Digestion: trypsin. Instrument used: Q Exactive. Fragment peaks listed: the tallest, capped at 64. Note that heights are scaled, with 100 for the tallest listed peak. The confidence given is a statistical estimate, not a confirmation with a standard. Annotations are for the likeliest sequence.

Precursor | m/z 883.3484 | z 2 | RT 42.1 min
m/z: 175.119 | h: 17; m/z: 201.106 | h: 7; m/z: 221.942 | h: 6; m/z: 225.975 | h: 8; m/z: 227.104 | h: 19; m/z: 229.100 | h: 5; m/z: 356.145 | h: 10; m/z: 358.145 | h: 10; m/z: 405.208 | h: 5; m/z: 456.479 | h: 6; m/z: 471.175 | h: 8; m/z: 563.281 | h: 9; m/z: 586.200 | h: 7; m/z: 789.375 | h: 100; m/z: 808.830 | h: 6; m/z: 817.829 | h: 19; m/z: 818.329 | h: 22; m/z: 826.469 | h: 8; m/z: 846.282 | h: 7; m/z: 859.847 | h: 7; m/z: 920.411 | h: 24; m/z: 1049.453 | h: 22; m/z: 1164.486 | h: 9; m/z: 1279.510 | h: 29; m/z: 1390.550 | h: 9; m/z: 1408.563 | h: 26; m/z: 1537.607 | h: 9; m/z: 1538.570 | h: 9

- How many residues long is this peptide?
  15 amino acid residues.

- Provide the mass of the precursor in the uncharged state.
  The expression (m/z − 1.00728) × 2 evaluates to 1764.682 Da.

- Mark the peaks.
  {"175.119": "y1", "405.208": "y3", "563.281": "y5", "789.375": "y7", "920.411": "y8", "1049.453": "y9", "1164.486": "y10", "1279.510": "y11", "1408.563": "y12", "1537.607": "y13", "817.829": "y14++", "229.100": "b2", "358.145": "b3", "846.282": "b7", "1390.550": "y12-H2O", "808.830": "y14-H2O++", "201.106": "a2", "227.104": "internal PE", "356.145": "internal PEE", "471.175": "internal PEED", "586.200": "internal PEEDD", "818.329": "y14++ isotope"}

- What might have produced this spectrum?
    MPEEDDEMPEASTER (99%)

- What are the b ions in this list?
  b2, b3 and b7.